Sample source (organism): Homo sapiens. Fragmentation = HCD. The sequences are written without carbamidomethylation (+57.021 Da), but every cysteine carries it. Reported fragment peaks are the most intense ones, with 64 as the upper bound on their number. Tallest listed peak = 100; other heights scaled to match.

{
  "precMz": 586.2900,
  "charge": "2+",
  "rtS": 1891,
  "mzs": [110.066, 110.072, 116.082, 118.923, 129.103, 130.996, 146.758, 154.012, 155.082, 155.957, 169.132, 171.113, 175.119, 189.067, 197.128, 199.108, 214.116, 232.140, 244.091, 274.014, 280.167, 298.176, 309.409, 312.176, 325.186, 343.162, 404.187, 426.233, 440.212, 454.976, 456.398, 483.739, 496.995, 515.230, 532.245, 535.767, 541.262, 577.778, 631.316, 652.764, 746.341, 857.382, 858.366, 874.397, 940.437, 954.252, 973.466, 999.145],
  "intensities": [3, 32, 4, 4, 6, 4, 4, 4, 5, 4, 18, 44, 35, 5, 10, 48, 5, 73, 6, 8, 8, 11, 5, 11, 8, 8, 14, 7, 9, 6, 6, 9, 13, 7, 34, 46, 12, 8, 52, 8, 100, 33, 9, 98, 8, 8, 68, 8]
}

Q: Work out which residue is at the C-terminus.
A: R, that is, arginine.

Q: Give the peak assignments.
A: 746.34 (y_7), 874.40 (y_8), 232.14 (y_2), 973.47 (y_9), 631.32 (y_6), 199.11 (b_2), 535.77 (y_10^2), 171.11 (a_2), 175.12 (y_1), 532.25 (y_5), 857.38 (y_8-NH3), 169.13 (PV-CO internal), 404.19 (y_4), 541.26 (b_5), 298.18 (b_3), 197.13 (PV internal), 440.21 (PVQD internal), 577.78 (precursor-NH3^2), 343.16 (VQD internal), 940.44 (b_9), 325.19 (PVQ internal), 280.17 (b_3-H2O), 426.23 (b_4), 244.09 (QD internal)

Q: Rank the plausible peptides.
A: TPVQDVQGDGR
Certainty: near certain
Not ruled out: nothing close

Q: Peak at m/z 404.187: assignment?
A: For m/z 404.187, the assignment is y_4: the last 4 residues (GDGR), charge 1+.